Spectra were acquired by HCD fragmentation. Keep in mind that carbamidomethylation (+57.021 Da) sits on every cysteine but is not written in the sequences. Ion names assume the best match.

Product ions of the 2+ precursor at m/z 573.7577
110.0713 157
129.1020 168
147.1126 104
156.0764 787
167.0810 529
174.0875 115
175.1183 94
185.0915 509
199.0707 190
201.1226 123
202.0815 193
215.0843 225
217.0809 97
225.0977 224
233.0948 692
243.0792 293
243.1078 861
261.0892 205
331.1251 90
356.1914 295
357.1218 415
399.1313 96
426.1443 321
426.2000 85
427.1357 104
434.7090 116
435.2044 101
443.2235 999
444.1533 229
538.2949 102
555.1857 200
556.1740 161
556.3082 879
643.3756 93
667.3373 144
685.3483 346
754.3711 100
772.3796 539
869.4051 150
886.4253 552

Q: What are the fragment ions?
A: 156.0764 = y1+ +H, 243.1078 = y2+ +S, 356.1914 = y3+ +L, 443.2235 = y4+ +S, 556.3082 = y5+ +L, 685.3483 = y6+ +E, 772.3796 = y7+ +S, 886.4253 = y8+ +N, 261.0892 = b2+ +EM, 225.0977 = y2-H2O+, 538.2949 = y5-H2O+, 667.3373 = y6-H2O+, 754.3711 = y7-H2O+, 434.7090 = y8-H2O++, 435.2044 = y8-NH3++, 243.0792 = b2-H2O+, 357.1218 = b3-H2O+, 444.1533 = b4-H2O+, 233.0948 = a2+, 174.0875 = int(NS-CO), 199.0707 = int(SE-H2O), 201.1226 = int(LS), 202.0815 = int(NS), 217.0809 = int(SE), 331.1251 = int(NSE), 110.0713 = imm. H

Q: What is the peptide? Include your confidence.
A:
* EMNSELSLSH - 0.99

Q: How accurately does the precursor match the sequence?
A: -1.3 ppm, based on a calculated m/z of 573.7584.

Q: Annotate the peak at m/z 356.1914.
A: m/z 356.1914 corresponds to y3+, i.e. the last 3 residues (LSH), charge 1+.

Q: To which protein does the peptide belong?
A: POTE ankyrin domain family member B2 (POTEB2, H3BUK9), residues 470 to 479; number of other genes with the same peptide: 1.